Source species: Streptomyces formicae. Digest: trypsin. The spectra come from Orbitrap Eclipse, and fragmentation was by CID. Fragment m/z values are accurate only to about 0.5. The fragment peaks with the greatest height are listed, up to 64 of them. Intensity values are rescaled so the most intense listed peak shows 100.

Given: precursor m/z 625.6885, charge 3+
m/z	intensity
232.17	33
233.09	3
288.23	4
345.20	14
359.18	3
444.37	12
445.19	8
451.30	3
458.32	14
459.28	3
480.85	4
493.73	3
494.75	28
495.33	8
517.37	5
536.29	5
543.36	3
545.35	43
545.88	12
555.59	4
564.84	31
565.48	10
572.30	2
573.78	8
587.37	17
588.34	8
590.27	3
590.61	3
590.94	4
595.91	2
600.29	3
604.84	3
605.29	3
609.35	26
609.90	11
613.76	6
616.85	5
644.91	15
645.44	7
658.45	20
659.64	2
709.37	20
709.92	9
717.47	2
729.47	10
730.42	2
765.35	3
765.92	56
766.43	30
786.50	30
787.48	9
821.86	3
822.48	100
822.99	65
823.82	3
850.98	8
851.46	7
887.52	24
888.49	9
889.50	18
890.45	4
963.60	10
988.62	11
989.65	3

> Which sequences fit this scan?
(tmtpro)-LVAEGDVTGAAEILGR - secure

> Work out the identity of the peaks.
y2 at 232.17, y3 at 345.20, y4 at 458.32, y5 at 587.37, y6 at 658.45, y7 at 729.47, y8 at 786.50, y9 at 887.52, y9++ at 444.37, y10++ at 493.73, b2 at 517.37, b4 at 717.47, b6 at 889.50, b7 at 988.62, b8++ at 545.35, b10++ at 609.35, b12++ at 709.37, b13++ at 765.92, b14++ at 822.48, b15++ at 850.98, b8-H2O++ at 536.29, b9-H2O++ at 564.84, y4 iso1 at 459.28, y6 iso1 at 659.64, y7 iso1 at 730.42, y8 iso1 at 787.48, y9 iso1 at 888.49, b6 iso1 at 890.45, b7 iso1 at 989.65

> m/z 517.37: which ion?
The ion b2 accounts for m/z 517.37: the first 2 residues (LV), charge 1+.